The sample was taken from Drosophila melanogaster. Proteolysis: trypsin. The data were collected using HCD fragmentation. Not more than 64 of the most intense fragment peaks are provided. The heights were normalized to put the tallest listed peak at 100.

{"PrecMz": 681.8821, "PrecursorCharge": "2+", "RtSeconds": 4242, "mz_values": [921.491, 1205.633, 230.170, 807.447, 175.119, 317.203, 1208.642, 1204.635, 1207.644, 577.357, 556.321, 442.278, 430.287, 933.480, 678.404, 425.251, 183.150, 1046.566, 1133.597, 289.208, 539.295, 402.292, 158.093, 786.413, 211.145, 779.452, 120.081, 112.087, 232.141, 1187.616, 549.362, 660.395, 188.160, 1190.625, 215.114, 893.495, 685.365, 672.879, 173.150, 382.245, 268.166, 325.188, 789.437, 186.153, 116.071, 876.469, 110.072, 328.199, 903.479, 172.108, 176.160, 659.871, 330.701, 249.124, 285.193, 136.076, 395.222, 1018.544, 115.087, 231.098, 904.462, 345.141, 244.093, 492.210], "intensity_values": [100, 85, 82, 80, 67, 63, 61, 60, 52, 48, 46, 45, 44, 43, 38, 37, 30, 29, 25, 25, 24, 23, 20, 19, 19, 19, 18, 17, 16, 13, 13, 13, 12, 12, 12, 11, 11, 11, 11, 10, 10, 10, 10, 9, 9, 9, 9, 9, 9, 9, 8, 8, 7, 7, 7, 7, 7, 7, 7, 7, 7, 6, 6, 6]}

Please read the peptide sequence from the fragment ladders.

A precursor at m/z 681.8821 with charge 2+ means a neutral mass of 1361.750 Da.

The y-ion series, read from the C-terminus, with a start of 19.018 (water plus a proton):
y1 175.119: +156.101 = R
y2 232.141: +57.022 = G
y4 442.278: +210.137 = a gap that fits L/I + P (order open)
y5 556.321: +114.043 = N
y6 685.365: +129.044 = E
y7 786.413: +101.048 = T
y8 933.480: +147.067 = F
y9 1046.566: +113.086 = L/I
Last y -> MH+ (whole peptide): 316.19 = S with the terminal +229.16

b-ion series, N-terminus onward, starting at 1.007 (a proton):
b1 317.203: +316.196 = S with the terminal +229.16
b2 430.287: +113.084 = L/I
b3 577.357: +147.070 = F
b4 678.404: +101.047 = T
b5 807.447: +129.043 = E
b6 921.491: +114.044 = N
b7 1018.544: +97.053 = P
(MH+ - H2O) less the final b ion: 326.20 = a gap that this step does not resolve

From b 1018.544, y 232.141 and the neutral mass: 113.08 = L/I

The matching sequence is [+229.1629]-SIFTENPLGR, which has a calculated mass of 1361.751 Da. These steps cannot tell L from I.

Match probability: 99%
Fragment assignments:
| m/z | ion |
|---|---|
| 112.087 | imm R-NH3 |
| 120.081 | imm F |
| 158.093 | y1-NH3 |
| 175.119 | y1 |
| 183.150 | PL-CO internal |
| 211.145 | PL internal |
| 215.114 | y2-NH3 |
| 230.170 | cleaved tag |
| 231.098 | TE internal |
| 232.141 | y2 |
| 244.093 | EN internal |
| 249.124 | FT internal |
| 268.166 | PLG internal |
| 289.208 | a1 |
| 317.203 | b1 |
| 325.188 | NPL internal |
| 328.199 | y3-NH3 |
| 345.141 | TEN internal |
| 402.292 | a2 |
| 425.251 | y4-NH3 |
| 430.287 | b2 |
| 442.278 | y4 |
| 492.210 | FTEN internal |
| 539.295 | y5-NH3 |
| 549.362 | a3 |
| 556.321 | y5 |
| 577.357 | b3 |
| 660.395 | b4-H2O |
| 672.879 | precursor-H2O²⁺ |
| 678.404 | b4 |
| 685.365 | y6 |
| 779.452 | a5 |
| 786.413 | y7 |
| 789.437 | b5-H2O |
| 807.447 | b5 |
| 893.495 | a6 |
| 903.479 | b6-H2O |
| 904.462 | b6-NH3 |
| 921.491 | b6 |
| 933.480 | y8 |
| 1018.544 | b7 |
| 1046.566 | y9 |